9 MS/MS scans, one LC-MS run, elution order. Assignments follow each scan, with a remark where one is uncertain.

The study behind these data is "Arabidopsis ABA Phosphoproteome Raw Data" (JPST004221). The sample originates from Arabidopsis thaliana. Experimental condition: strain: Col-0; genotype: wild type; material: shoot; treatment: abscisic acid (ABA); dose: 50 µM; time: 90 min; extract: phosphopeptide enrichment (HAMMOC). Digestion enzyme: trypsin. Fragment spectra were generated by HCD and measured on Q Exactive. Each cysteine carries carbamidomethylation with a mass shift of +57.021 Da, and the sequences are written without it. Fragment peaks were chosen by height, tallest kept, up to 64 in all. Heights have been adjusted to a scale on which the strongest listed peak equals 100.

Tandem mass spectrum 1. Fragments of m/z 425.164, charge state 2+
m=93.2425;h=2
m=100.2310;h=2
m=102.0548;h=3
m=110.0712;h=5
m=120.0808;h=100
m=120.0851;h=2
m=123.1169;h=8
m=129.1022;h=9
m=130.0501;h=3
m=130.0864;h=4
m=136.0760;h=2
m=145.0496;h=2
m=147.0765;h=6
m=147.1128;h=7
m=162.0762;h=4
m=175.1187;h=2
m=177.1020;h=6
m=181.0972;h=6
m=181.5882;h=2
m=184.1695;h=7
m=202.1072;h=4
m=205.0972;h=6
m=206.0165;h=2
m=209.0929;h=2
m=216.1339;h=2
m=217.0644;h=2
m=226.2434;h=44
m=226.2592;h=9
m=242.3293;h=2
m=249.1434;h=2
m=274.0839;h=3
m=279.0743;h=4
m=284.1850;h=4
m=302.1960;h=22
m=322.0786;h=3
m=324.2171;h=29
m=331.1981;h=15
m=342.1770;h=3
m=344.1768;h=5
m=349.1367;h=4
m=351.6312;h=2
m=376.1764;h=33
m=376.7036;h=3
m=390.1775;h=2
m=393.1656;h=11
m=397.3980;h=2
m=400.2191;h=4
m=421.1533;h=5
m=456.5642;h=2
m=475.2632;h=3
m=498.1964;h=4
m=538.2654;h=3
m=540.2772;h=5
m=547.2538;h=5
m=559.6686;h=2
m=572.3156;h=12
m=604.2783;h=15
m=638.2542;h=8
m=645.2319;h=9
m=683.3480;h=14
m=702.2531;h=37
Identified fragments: {"147.11": "y1+", "331.20": "y3+", "498.20": "y4+", "645.23": "y5+", "702.25": "y6+", "351.63": "y6++", "205.10": "b2+", "129.10": "y1-H2O+", "130.09": "y1-NH3+", "216.13": "y2-H2O+", "400.22": "y4-H3PO4+", "547.25": "y5-H3PO4+", "604.28": "y6-H3PO4+", "638.25": "y6-CH4SO+", "421.15": "b4-H3PO4+", "177.10": "a2+", "376.18": "precursor-H3PO4++", "393.17": "precursor-CH4SO++", "120.08": "imm F"}
Best match: FGM(+15.99)S(+79.97)PSK - near certain, 99%
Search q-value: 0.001

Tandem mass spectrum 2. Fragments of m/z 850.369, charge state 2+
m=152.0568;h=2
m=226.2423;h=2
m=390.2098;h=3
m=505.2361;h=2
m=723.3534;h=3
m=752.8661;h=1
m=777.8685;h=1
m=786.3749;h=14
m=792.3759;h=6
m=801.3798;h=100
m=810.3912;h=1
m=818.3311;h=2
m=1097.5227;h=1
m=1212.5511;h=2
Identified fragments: {"390.21": "y3+", "505.24": "y4+", "723.35": "y12++", "1097.52": "b10-H3PO4+", "1212.55": "b11-H3PO4+", "801.38": "precursor-H3PO4++"}
Best match: SS(+79.97)LRENIAEDDTNR - long shot, 35%; alternatively S(+79.97)SLRENIAEDDTNR - long shot, 25%; alternatively other - toss-up, 40%
The site of the modification is ambiguous.

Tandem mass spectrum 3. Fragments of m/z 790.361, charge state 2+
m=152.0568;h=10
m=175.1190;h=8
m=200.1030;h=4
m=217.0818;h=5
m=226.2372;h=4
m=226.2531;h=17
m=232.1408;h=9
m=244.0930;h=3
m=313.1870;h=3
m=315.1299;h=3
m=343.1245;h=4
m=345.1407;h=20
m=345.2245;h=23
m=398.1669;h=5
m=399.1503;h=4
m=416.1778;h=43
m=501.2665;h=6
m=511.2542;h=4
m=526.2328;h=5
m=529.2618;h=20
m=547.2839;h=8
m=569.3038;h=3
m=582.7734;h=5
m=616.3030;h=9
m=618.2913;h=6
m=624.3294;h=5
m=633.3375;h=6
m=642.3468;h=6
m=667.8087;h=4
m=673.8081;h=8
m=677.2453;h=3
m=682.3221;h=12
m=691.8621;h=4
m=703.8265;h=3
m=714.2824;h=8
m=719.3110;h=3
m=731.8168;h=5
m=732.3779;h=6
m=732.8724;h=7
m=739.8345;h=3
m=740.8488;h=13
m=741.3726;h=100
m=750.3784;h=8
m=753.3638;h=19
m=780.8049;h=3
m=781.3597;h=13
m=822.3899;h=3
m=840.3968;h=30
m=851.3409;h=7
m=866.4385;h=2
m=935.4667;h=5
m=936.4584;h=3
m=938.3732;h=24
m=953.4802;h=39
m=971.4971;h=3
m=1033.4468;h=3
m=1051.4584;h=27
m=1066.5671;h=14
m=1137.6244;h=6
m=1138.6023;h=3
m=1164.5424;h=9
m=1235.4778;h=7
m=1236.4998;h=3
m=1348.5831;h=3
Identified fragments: {"175.12": "y1+", "232.14": "y2+", "345.22": "y3+", "547.28": "y5+", "714.28": "y6+", "851.34": "y7+", "938.37": "y8+", "1051.46": "y9+", "526.23": "y9++", "1164.54": "y10+", "582.77": "y10++", "618.29": "y11++", "682.32": "y12++", "739.83": "y13++", "217.08": "b2+", "345.14": "b3+", "416.18": "b4+", "529.26": "b5+", "642.35": "b6+", "866.44": "b8+", "1348.58": "b12+", "616.30": "y6-H3PO4+", "753.36": "y7-H3PO4+", "840.40": "y8-H3PO4+", "953.48": "y9-H3PO4+", "1066.57": "y10-H3PO4+", "569.30": "y11-H3PO4++", "633.34": "y12-H3PO4++", "673.81": "y12-NH3++", "398.17": "b4-H2O+", "399.15": "b4-NH3+", "511.25": "b5-H2O+", "624.33": "b6-H2O+", "935.47": "b9-H3PO4+", "501.27": "a5+", "741.37": "precursor-H3PO4++", "781.36": "precursor-H2O++", "200.10": "int(QA)", "244.09": "int(DQ)", "313.19": "int(QAI)", "315.13": "int(DQA)"}
Best match: TDQAILSHS(+79.97)SDLGR - near certain, 99%
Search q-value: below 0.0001

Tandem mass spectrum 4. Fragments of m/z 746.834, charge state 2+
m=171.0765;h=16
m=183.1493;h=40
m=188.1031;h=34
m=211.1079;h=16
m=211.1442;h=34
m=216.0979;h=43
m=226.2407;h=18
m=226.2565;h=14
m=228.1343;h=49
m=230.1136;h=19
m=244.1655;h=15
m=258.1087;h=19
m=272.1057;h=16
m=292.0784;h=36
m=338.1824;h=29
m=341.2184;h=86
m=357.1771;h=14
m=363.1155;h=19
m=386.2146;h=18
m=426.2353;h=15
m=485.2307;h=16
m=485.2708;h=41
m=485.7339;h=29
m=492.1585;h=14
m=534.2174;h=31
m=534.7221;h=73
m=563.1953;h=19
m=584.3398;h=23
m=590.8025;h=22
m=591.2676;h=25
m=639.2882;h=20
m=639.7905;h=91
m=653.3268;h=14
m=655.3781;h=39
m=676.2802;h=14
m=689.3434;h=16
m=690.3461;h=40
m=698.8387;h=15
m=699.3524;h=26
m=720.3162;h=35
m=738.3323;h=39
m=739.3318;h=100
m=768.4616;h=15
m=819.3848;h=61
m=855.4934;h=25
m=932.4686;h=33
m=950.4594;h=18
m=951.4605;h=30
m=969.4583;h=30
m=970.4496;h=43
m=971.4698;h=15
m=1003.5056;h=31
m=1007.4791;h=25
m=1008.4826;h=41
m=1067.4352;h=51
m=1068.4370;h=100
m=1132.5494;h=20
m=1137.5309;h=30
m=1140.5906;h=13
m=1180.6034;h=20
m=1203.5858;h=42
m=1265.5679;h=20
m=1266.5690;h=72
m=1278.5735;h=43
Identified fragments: {"386.21": "y3+", "1067.44": "y9+", "534.22": "y9++", "639.29": "y11++", "216.10": "b2+", "426.24": "b4+", "969.46": "y9-H3PO4+", "485.23": "y9-H3PO4++", "188.10": "a2+"}
Best match: NTPLPASCVS(+79.97)PNR - likely, 75%; alternatively NTPLPAS(+79.97)CVSPNR - long shot, 10%
The site of the modification is ambiguous.
Likely co-fragmented peptide: VQEEGPAESLDYR (2+, m/z 746.85): b2+ 228.13, y2+ 338.18, b3+ 357.18, y5+ 653.33, y8+ 950.46, y9+ 1007.48, y11+ 1265.57

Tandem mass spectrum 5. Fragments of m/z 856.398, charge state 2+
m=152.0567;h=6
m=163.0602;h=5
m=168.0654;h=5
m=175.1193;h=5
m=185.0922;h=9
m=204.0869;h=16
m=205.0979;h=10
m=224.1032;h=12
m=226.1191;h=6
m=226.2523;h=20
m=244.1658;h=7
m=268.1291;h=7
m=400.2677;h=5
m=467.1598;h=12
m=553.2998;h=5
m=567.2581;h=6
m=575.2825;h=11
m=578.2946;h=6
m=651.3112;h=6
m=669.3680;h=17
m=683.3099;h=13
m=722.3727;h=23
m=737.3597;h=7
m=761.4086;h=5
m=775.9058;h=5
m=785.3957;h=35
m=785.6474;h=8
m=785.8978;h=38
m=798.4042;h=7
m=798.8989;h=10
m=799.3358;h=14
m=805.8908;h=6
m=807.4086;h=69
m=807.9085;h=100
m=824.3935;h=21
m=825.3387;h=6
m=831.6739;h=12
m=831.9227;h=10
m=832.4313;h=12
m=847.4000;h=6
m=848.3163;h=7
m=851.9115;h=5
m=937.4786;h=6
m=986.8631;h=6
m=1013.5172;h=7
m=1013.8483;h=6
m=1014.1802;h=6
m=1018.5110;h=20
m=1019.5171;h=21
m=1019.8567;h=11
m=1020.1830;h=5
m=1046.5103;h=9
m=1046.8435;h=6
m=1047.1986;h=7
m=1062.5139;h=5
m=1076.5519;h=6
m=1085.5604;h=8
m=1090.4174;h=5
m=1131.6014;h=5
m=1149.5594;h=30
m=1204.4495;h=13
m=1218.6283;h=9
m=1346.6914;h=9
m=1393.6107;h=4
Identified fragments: {"244.17": "y2+", "400.27": "y3+", "669.37": "y6+", "832.43": "y7+", "1018.51": "y8+", "1131.60": "y9+", "1218.63": "y10+", "1346.69": "y11+", "722.37": "y12++", "268.13": "b3-H3PO4+", "807.41": "precursor-H3PO4++", "807.91": "precursor-H3PO4++ M+1", "1019.52": "y8+ M+1"}
Best match: S(+79.97)TPQSIWYGPDRPK - likely, 75%; alternatively ST(+79.97)PQSIWYGPDRPK - long shot, 20%
The site of the modification is ambiguous.

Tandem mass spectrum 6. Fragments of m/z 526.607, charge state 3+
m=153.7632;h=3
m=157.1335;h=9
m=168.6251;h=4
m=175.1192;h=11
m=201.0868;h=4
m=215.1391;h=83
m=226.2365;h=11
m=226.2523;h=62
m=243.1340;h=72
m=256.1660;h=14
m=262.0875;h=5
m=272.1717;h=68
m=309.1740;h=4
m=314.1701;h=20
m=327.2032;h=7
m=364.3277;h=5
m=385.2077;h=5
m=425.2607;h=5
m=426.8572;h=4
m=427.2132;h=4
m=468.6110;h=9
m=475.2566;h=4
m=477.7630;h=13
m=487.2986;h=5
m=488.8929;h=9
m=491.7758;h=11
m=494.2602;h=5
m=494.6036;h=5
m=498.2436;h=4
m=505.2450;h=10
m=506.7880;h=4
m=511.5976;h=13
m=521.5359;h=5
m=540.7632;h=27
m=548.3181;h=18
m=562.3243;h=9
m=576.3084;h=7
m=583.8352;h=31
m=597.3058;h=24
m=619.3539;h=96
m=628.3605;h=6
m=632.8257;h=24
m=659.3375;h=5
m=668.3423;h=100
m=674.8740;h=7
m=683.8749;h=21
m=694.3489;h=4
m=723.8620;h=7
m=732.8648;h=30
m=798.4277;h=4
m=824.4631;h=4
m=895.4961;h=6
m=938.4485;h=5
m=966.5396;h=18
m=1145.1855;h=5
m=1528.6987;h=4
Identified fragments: {"175.12": "y1+", "272.17": "y2+", "938.45": "y7+", "505.25": "y8++", "540.76": "y9++", "597.31": "y10++", "632.83": "y11++", "668.34": "y12++", "732.86": "y13++", "243.13": "b2+", "314.17": "b3+", "385.21": "b4+", "491.78": "y9-H3PO4++", "548.32": "y10-H3PO4++", "583.84": "y11-H3PO4++", "619.35": "y12-H3PO4++", "659.34": "y12-H2O++", "683.87": "y13-H3PO4++", "723.86": "y13-H2O++", "215.14": "a2+", "201.09": "int(EA)", "256.17": "int(AAL)", "327.20": "int(AALA)"}
Best match: LEAALAATEIRS(+79.97)PR - near certain, 98%

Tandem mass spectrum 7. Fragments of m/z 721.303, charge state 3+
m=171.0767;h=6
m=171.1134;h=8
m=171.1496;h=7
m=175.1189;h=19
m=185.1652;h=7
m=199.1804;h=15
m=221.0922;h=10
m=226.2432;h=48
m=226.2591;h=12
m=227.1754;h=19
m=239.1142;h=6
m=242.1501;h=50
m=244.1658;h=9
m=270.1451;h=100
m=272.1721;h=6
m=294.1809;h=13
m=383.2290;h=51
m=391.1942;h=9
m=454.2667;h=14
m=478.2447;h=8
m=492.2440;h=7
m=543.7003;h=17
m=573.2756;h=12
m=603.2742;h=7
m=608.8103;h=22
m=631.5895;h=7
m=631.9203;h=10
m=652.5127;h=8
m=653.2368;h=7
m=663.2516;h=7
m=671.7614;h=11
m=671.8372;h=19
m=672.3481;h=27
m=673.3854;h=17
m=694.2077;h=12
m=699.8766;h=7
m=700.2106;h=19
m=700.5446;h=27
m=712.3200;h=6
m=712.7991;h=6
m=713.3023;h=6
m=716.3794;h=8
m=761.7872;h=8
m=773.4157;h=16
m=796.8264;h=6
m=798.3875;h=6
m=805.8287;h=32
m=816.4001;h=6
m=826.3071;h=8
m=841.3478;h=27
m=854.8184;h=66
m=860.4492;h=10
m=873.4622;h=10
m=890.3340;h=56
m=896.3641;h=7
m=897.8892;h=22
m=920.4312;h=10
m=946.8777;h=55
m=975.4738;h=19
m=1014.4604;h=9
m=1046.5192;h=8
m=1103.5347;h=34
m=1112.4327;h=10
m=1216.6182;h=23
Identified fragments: {"175.12": "y1+", "573.28": "y5+", "672.35": "y6+", "896.36": "y8+", "1112.43": "y10+", "761.79": "y13++", "826.31": "y14++", "854.82": "y15++", "890.33": "y16++", "946.88": "y17++", "631.59": "y17+++", "171.08": "b2+", "270.15": "b3+", "383.23": "b4+", "454.27": "b5+", "798.39": "y8-H3PO4+", "1014.46": "y10-H3PO4+", "712.80": "y13-H3PO4++", "805.83": "y15-H3PO4++", "841.35": "y16-H3PO4++", "897.89": "y17-H3PO4++", "242.15": "a3+", "631.92": "y17+++ M+1", "713.30": "y13-H3PO4++ M+1"}
Best match: (+42.01)-AGVLAGECSYSES(+79.97)GVSSHSR - likely, 80%; alternatively (+42.01)-AGVLAGECSYS(+79.97)ESGVSSHSR - long shot, 10%
The site of the modification is ambiguous.

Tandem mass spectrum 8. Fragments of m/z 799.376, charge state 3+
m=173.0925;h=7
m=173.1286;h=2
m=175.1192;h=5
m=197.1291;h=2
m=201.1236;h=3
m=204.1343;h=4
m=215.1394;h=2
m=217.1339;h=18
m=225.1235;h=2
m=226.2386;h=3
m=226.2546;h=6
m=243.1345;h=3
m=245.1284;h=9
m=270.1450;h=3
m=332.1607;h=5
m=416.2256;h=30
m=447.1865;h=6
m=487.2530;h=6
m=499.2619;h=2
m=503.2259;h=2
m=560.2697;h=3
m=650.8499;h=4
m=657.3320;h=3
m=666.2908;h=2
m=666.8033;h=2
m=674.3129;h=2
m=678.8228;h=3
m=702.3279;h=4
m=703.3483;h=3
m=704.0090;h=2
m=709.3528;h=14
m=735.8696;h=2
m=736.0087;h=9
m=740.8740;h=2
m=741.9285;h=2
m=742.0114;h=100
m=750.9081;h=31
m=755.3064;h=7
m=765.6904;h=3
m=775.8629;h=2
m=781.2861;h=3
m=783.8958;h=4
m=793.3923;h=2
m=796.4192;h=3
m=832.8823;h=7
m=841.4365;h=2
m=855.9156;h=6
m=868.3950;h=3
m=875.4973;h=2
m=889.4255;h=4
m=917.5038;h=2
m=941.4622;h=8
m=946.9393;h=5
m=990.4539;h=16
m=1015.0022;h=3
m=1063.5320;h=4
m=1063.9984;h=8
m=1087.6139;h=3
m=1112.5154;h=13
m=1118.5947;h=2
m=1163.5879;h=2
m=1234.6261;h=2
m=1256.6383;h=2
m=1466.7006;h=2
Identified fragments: {"175.12": "y1+", "416.23": "y4+", "755.31": "y7+", "868.40": "y8+", "503.23": "y9++", "666.80": "y13++", "702.33": "y14++", "775.86": "y15++", "832.88": "y16++", "889.43": "y17++", "946.94": "y18++", "990.45": "y19++", "1064.00": "y20++", "1112.52": "y21++", "742.01": "y21+++", "765.69": "y22+++", "173.09": "b2+", "270.15": "b3+", "499.26": "y5-H3PO4+", "657.33": "y7-H3PO4+", "1163.59": "y12-H3PO4+", "1234.63": "y13-H3PO4+", "783.90": "y16-H3PO4++", "941.46": "y19-H3PO4++", "1015.00": "y20-H3PO4++", "1063.53": "y21-H3PO4++", "855.92": "b17-H2O++", "332.16": "int(PFS)", "447.19": "int(PFSD)", "560.27": "int(PFSDL)", "674.31": "int(PFSDLN)"}
Best match: TAPFSDLNFAAAANHLSAT(+79.97)PGSR - likely, 70%; alternatively TAPFSDLNFAAAANHLS(+79.97)ATPGSR - long shot, 30%
The site of the modification is ambiguous.

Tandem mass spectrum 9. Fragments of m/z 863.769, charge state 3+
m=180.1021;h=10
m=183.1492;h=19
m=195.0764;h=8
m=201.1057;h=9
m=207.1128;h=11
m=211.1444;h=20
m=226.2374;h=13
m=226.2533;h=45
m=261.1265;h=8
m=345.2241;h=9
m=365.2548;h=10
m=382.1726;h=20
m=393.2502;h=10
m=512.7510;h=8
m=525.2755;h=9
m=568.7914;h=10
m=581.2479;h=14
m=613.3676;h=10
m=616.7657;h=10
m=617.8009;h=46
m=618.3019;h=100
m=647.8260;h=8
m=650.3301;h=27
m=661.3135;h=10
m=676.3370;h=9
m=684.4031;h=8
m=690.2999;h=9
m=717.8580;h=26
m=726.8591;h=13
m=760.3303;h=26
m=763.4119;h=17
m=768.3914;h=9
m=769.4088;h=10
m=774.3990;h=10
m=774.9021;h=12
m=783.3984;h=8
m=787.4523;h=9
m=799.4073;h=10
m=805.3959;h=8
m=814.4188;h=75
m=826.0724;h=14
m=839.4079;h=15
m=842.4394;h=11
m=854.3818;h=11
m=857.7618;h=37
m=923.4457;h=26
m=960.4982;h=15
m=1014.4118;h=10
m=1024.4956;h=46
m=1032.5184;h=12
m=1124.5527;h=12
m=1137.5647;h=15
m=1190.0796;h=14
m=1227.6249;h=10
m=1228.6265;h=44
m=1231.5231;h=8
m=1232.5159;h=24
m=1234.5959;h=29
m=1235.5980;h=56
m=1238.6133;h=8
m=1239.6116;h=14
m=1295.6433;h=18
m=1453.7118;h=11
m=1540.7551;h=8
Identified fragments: {"345.22": "y3+", "650.33": "y6+", "763.41": "y7+", "923.45": "y8+", "1024.50": "y9+", "512.75": "y9++", "1137.56": "y10+", "1238.61": "y11+", "1295.64": "y12+", "1453.71": "y14+", "1540.76": "y15+", "839.41": "y16++", "1124.55": "y21++", "1190.08": "y22++", "826.07": "y23+++", "211.14": "b2+", "799.41": "b7+", "525.28": "b9++", "568.79": "b10++", "647.83": "b12++", "676.34": "b13++", "726.86": "b14++", "783.40": "b15++", "960.50": "y9-CH4SO+", "1032.52": "b9-NH3+", "717.86": "b14-H2O++", "774.40": "b15-H2O++", "774.90": "b15-NH3++", "183.15": "a2+", "857.76": "precursor-H2O+++"}
Best match: LPMENTLIHSSAGTLTCLSM(+15.99)AGIR - near certain, 99%
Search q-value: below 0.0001